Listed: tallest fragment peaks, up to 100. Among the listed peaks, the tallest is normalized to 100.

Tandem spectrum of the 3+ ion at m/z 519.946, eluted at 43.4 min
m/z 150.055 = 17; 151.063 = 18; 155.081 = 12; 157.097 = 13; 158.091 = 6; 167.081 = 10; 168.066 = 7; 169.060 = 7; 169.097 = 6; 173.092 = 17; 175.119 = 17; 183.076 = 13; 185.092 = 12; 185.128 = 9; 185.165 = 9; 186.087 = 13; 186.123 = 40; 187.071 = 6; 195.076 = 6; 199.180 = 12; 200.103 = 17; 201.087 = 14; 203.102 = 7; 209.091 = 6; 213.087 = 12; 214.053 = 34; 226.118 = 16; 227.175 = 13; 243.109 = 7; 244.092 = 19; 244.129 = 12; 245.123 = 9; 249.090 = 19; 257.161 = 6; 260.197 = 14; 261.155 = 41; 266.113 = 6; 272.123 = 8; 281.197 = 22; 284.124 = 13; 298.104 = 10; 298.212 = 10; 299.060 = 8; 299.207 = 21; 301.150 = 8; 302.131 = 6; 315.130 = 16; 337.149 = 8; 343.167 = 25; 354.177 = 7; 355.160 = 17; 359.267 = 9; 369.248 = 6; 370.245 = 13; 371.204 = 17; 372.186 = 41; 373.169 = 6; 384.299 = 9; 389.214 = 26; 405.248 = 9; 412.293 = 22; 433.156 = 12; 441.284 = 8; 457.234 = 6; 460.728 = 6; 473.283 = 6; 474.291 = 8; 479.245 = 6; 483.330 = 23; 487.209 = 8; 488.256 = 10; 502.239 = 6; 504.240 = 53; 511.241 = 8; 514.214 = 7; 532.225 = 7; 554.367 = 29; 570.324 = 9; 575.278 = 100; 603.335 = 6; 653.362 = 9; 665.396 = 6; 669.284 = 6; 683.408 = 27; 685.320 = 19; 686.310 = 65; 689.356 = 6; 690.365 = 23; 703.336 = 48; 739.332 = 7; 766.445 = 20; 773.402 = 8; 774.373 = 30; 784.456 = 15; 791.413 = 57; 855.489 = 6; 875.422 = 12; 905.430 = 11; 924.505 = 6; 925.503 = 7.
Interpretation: GKILAAETAQADQNK
How sure: confident, 99%
Not ruled out: n/a
PTMs: none | Elemental formula: C65H112N20O24 | Calculated monoisotopic mass: 1556.8158 Da | Bond coverage: 12 of 14 | Protein match: Serine--tRNA ligase (serS, Q5LR07) | Neutral mass: 1556.816 Da | Residues whose order the peaks leave open: G1-K2, N14-K15
Fragment ions: 261.155 (y2); 389.214 (y3); 504.240 (y4); 575.278 (y5); 703.336 (y6); 774.373 (y7); 875.422 (y8); 186.123 (b2); 299.207 (b3); 412.293 (b4); 483.330 (b5); 554.367 (b6); 683.408 (b7); 784.456 (b8); 855.489 (b9); 244.129 (y2-17); 371.204 (y3-18); 372.186 (y3-17); 487.209 (y4-17); 685.320 (y6-18); 686.310 (y6-17); 343.167 (y6-18^2+); 169.097 (b2-17); 281.197 (b3-18); 665.396 (b7-18); 766.445 (b8-18); 384.299 (a4); 155.081 (internal-TA-18); 173.092 (internal-TA); 183.076 (internal-AE-18); 185.128 (internal-LA); 187.071 (internal-AD); 199.180 (internal-IL-28); 200.103 (internal-AQ); 201.087 (internal-AE); 227.175 (internal-IL); 243.109 (internal-QN); 244.092 (internal-DQ); 272.123 (internal-AAE); 298.212 (internal-ILA); 301.150 (internal-TAQ); 315.130 (internal-QAD); 369.248 (internal-ILAA); 373.169 (internal-AAET)
Apparently also in the isolation window: TM[+15.9949]TSEDVLK [z=2] - 249.090 (b2); 260.197 (y2); 359.267 (y3); 474.291 (y4); 603.335 (y5); 690.365 (y6); 791.413 (y7)

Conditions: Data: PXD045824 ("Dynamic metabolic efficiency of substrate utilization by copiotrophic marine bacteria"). Species listed for the study: Alteromonas macleodii and Ruegeria pomeroyi DSS-3. Conditions of this sample: strain: DSS-3; material: cells; medium: acetate. enzyme=trypsin. The experiment used Orbitrap Fusion as its mass spectrometer.